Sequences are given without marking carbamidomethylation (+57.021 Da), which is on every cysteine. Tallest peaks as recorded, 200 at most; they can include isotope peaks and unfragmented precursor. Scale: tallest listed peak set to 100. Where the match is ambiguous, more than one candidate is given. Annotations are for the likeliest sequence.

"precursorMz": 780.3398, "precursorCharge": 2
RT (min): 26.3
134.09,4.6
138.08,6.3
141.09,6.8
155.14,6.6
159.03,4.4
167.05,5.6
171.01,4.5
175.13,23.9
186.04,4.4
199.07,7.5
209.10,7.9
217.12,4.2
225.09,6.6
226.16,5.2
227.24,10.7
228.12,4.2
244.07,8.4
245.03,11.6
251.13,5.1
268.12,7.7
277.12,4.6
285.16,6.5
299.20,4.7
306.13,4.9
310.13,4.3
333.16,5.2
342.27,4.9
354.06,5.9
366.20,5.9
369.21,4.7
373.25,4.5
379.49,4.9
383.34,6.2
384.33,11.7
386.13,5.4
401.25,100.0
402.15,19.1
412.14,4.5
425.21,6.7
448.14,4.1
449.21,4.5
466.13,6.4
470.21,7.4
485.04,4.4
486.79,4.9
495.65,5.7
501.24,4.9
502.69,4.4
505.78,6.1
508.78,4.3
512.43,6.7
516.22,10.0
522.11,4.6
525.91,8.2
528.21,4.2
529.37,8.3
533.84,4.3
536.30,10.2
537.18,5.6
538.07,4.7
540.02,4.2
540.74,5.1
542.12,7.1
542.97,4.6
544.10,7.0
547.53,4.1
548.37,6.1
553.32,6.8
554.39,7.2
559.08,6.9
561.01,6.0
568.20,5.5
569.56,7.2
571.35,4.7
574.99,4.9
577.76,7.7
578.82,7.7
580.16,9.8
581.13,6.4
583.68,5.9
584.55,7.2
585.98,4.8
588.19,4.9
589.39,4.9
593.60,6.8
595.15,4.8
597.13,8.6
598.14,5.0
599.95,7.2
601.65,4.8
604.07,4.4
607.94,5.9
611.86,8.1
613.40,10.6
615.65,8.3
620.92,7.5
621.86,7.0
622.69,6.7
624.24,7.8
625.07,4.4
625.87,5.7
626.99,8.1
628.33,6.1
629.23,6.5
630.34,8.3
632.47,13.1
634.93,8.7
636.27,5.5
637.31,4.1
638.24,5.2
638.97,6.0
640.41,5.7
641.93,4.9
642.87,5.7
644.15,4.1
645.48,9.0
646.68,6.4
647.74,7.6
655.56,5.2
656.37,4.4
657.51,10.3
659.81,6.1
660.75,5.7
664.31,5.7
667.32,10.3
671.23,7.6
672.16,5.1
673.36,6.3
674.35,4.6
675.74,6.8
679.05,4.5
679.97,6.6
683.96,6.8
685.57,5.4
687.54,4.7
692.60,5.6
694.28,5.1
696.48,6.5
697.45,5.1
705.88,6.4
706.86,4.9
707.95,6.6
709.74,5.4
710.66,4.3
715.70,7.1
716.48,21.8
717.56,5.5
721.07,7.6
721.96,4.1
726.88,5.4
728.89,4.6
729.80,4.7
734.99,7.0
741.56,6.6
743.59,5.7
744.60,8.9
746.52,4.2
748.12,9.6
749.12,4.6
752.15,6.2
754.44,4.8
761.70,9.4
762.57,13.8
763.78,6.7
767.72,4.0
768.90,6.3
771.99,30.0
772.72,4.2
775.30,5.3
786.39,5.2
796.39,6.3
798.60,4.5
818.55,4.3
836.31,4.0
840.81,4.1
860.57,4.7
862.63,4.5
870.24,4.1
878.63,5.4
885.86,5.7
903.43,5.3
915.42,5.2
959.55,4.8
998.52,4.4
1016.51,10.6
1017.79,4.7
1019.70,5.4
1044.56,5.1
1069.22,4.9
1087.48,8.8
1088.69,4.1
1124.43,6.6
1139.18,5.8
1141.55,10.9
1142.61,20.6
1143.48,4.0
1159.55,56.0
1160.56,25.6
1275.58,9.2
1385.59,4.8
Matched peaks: 175.13 (y1), 285.16 (b2), 342.27 (b3), 384.33 (y3-NH3), 401.25 (y3), 402.15 (y3 M+1), 516.22 (y4), 640.41 (b5-NH3), 645.48 (y5), 657.51 (b5), 716.48 (y11++), 786.39 (b6), 903.43 (y7), 915.42 (b7), 1016.51 (a8), 1044.56 (b8), 1141.55 (b9-H2O), 1142.61 (b9-NH3), 1143.48 (b9-NH3 M+1), 1159.55 (b9), 1160.56 (b9 M+1), 1275.58 (y10), 1385.59 (b11)
Suggested sequence: QRGWEEEEDPER, almost certain
Mods: none
Elemental formula: C64H94N20O26
Precursor mass error: +0.1 ppm
Bond coverage: 9 of 11
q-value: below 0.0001
Taxon: Mus musculus

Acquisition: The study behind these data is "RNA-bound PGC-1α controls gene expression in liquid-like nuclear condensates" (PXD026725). Source organism: Mus musculus. The study asks how the C-terminal domain of the transcriptional coactivator PGC-1α binds RNA and assembles protein complexes in muscle cells. Recombinant His-tagged PGC-1α CTD was used to pull down interacting proteins from C2C12 myotube nuclear extracts, with or without RNase treatment, against no-bait controls; TMT proteomics was also performed. Proteins were proteolysed with trypsin. The fragment scans are low resolution (about ±0.5 m/z).